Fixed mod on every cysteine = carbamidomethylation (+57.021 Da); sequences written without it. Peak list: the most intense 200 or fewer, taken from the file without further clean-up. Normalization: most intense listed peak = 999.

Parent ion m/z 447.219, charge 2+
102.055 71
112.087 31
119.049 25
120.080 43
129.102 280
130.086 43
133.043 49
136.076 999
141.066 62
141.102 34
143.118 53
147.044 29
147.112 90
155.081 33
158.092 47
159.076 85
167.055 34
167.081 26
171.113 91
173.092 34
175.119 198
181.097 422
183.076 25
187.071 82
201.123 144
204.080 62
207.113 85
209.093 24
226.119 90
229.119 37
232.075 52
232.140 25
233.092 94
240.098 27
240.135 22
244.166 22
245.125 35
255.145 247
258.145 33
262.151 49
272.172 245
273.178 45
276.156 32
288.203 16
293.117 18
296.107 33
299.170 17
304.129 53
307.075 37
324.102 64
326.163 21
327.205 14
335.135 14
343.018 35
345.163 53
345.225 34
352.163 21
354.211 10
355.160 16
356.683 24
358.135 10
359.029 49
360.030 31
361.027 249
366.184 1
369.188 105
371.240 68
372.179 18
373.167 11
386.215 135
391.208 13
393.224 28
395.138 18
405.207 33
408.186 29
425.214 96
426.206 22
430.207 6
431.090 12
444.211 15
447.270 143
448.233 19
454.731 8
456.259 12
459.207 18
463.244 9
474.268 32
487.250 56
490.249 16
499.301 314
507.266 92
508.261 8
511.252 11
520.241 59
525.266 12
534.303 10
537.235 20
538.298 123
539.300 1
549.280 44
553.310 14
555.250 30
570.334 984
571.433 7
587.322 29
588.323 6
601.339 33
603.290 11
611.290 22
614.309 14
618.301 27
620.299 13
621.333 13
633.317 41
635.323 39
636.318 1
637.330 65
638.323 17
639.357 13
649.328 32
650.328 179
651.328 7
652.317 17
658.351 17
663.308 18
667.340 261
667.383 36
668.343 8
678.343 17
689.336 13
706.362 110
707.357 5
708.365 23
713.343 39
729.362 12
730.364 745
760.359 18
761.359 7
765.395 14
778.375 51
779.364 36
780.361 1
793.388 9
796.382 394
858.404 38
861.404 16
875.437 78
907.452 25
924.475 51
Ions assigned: 175.119 -> y1 | 272.172 -> y2 | 386.215 -> y3 | 499.301 -> y4 | 570.334 -> y5 | 730.364 -> y6 | 324.102 -> b2 | 395.138 -> b3 | 158.092 -> y1-NH3 | 255.145 -> y2-NH3 | 369.188 -> y3-NH3 | 553.310 -> y5-NH3 | 713.343 -> y6-NH3 | 296.107 -> a2 | 204.080 -> internal-CA-CO | 232.075 -> internal-CA | 299.170 -> internal-ALN | 112.087 -> immonium R-NH3 | 133.043 -> immonium C(cam) | 136.076 -> immonium Y | 273.178 -> y2 13C
Peptide: YCALNPR
Certainty: 0.99
Explained intensity: 43%
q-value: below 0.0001
Protein match: Enoyl reductase (ER) domain-containing protein (g.21253, A0A1B6H1I6)
Position in protein: 74-80
Order not shown by the fragments: none

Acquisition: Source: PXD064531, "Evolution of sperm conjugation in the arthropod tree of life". Recorded for this sample: organism: Cuerna striata; material: spermatostyles (pooled from several males); extract: SDS-PAGE gel slice, in-gel tryptic digest; fraction: gel slice 3. The digestion used trypsin. Instrument for these spectra: Orbitrap Fusion Lumos.